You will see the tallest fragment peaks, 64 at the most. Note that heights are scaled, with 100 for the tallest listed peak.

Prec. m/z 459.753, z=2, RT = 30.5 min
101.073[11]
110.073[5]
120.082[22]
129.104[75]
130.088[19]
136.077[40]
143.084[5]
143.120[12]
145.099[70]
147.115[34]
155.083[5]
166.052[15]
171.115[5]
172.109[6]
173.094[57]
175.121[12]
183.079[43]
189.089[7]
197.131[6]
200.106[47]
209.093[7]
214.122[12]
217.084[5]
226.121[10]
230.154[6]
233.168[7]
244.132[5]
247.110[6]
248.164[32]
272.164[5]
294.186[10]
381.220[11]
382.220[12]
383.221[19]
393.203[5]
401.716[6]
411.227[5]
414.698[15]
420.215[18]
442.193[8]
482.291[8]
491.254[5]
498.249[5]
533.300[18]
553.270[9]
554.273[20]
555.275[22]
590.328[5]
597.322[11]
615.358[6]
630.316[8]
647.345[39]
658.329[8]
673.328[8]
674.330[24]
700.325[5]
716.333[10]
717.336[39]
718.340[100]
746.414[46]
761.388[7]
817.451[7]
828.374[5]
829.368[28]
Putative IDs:
- TAVNLGDTK (confident)
Molecular formula: C38H67N11O15 | Calculated monoisotopic mass: 917.4818 Da | Share of listed intensity explained: 38% | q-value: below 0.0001 | Source protein: 3-dehydroquinate synthase (aroB, A0AB35G176) | Residues: 144-152
Annotated peaks: 129.10 -> y1-H2O, 130.09 -> y1-NH3, 145.10 -> a2, 147.12 -> y1, 155.08 -> b2-H2O, 173.09 -> b2, 230.15 -> y2-H2O, 248.16 -> y2, 272.16 -> b3, 420.22 -> y4, 533.30 -> y5, 630.32 -> y6-NH3, 647.35 -> y6, 746.41 -> y7, 817.45 -> y8
Probable co-eluting peptide: KNSATIYDVAHR (3+), giving 175.12 -> y1, 383.22 -> y3, 482.29 -> y4, 597.32 -> y5, 615.36 -> b6

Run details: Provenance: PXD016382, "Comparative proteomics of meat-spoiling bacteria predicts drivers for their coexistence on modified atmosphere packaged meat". Proteins were cut into peptides with trypsin. The fragmentation method was HCD, and the measurements were made on Q Exactive HF-X.